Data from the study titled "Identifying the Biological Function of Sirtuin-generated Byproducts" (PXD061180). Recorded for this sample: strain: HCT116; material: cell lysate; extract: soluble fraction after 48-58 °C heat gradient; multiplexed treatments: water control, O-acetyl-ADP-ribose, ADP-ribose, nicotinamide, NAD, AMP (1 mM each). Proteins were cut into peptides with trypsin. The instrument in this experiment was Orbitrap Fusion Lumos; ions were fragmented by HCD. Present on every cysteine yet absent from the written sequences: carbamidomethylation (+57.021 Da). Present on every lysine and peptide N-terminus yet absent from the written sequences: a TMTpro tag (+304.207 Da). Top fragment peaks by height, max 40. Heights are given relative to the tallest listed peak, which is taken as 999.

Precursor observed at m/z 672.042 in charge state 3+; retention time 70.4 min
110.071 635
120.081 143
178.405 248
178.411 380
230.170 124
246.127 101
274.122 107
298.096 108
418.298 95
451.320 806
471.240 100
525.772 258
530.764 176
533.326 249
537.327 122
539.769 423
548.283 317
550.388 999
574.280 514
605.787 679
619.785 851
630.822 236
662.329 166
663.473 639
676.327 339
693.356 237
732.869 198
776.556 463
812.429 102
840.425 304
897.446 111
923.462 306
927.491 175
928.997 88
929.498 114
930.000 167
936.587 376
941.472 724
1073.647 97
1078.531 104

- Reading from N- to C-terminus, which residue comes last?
  Lysine (K)

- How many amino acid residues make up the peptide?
  The peptide has 11 residues.

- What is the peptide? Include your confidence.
  LDCFTHCLIVK
Confidence: confident, 99%

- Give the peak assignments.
  550.388 [y2]; 619.785 [b7++]; 451.320 [y1]; 941.472 [b5]; 663.473 [y3]; 110.071 [immonium H]; 776.556 [y4]; 539.769 [b6++]; 936.587 [y5]; 676.327 [b8++]; 923.462 [b5-H2O]; 840.425 [b4]; 533.326 [b2]; 693.356 [b3]; 732.869 [b9++]; 530.764 [b6-H2O++]; 120.081 [immonium F]; 537.327 [y6++]; 298.096 [internal HC]; 274.122 [internal CL]; 1078.531 [b6]; 812.429 [a4]; 246.127 [internal CL-CO]; 1073.647 [y6]; 418.298 [b1]

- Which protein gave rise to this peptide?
  E3 ubiquitin-protein ligase UBR5 (UBR5, O95071), residues 1380 to 1390.

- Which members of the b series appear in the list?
  b1, b2, b3, b4, b5, b6, b7, b8 and b9.

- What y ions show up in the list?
  y1, y2, y3, y4, y5 and y6.